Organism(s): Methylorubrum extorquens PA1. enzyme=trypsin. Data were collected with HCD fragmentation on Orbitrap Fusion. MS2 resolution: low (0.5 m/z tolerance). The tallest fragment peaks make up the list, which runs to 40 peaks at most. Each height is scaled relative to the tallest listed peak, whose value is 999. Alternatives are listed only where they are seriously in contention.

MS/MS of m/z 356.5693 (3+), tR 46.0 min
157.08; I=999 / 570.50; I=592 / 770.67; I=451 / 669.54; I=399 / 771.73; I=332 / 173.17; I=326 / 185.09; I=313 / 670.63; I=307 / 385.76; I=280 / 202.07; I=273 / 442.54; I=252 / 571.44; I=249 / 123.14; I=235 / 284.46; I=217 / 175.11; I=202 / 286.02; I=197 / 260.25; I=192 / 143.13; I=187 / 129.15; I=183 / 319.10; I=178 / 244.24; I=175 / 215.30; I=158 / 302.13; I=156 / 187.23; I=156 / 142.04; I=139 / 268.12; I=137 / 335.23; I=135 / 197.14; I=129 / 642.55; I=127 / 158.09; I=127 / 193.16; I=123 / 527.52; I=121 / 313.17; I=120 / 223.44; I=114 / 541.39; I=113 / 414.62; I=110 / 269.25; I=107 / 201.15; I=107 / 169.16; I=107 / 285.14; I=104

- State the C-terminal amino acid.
  K, lysine.

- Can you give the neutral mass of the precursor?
  It comes to 1066.686 Da, via (m/z − 1.00728) × 3.

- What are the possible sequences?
  * LALTVGRLPK | confident, 99%

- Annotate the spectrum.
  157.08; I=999 a2 / 570.50; I=592 y5 / 770.67; I=451 y7 / 669.54; I=399 y6 / 771.73; I=332 ? / 173.17; I=326 ? / 185.09; I=313 b2 / 670.63; I=307 ? / 385.76; I=280 y7++ / 202.07; I=273 ? / 442.54; I=252 y8++ / 571.44; I=249 y5 isotope / 123.14; I=235 ? / 284.46; I=217 ? / 175.11; I=202 ? / 286.02; I=197 y5++ / 260.25; I=192 ? / 143.13; I=187 ? / 129.15; I=183 y1-H2O / 319.10; I=178 ? / 244.24; I=175 y2 / 215.30; I=158 ? / 302.13; I=156 ? / 187.23; I=156 ? / 142.04; I=139 ? / 268.12; I=137 ? / 335.23; I=135 y6++ / 197.14; I=129 ? / 642.55; I=127 ? / 158.09; I=127 ? / 193.16; I=123 ? / 527.52; I=121 ? / 313.17; I=120 ? / 223.44; I=114 ? / 541.39; I=113 ? / 414.62; I=110 ? / 269.25; I=107 ? / 201.15; I=107 ? / 169.16; I=107 ? / 285.14; I=104 ?

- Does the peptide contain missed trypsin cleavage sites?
  1, after R7.

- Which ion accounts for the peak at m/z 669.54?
  What appears at m/z 669.54 is y6, namely the last 6 residues (VGRLPK), charge 1+.

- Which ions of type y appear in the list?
  y2, y5, y6, y7 and y8.